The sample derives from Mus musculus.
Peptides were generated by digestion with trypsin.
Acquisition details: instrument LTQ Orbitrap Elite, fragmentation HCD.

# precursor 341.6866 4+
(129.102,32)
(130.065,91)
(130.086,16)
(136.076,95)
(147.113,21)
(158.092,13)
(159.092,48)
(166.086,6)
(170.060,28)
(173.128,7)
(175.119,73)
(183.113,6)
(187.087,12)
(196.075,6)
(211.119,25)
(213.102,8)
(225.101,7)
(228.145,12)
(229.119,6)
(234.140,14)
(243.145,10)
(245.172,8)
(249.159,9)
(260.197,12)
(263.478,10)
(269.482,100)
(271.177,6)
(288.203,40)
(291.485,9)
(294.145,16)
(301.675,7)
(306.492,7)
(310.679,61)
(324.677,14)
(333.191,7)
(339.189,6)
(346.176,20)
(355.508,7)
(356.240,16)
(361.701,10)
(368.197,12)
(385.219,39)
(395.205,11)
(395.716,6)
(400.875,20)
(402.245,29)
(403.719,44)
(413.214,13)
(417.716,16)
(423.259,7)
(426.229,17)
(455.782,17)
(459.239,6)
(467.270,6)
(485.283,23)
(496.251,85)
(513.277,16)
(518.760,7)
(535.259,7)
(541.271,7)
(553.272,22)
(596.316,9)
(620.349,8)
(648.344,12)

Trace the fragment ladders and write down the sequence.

Neutral mass 1362.717 Da (precursor m/z 341.6866, 4+).

Starting from water plus a proton (19.018), the y series reads from the C-terminus:
y1 175.119: +156.101 = R
y2 288.203: +113.084 = L/I
y3 402.245: +114.042 = N
From the final y ion to the full peptide (MH+): 961.48 = a gap that this step does not resolve

From a start of one proton (1.007), the b ions read from the N-terminal end:
b2 228.145: +227.138 = perhaps A + R, or L/I + N, or Q + V (order unknown)
b3 356.240: +128.095 = K
b4 485.283: +129.043 = E
b5 648.344: +163.061 = Y

From b 648.344, y 402.245 and the neutral mass: 314.14 = perhaps Q + W (order unknown)

Result: [227.138 Da]KEY[314.14 Da]NLR, incomplete where a mass is shown. L is written for L/I.

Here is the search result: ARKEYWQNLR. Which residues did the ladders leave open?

AR weighs 227.138, for the gap of 227.138.
WQ weighs 314.138, for the gap of 314.14.
Peptide mass: 1362.716 Da (calculated).

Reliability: 99%
Marked peaks: Y immonium 136.076, y1 175.119, W immonium 159.092, y2 288.203, y3-NH3 385.219, y3 402.245, b2-NH3 211.119, b4 485.283, b3 356.240, b6 2+ 417.716, y4-NH3 513.277, b5 2+ 324.677, b4-H2O 2+ 234.140, y1-NH3 158.092, b2 228.145, b5 648.344, b4 2+ 243.145, a5 620.349, b4-H2O 467.270, y2-NH3 271.177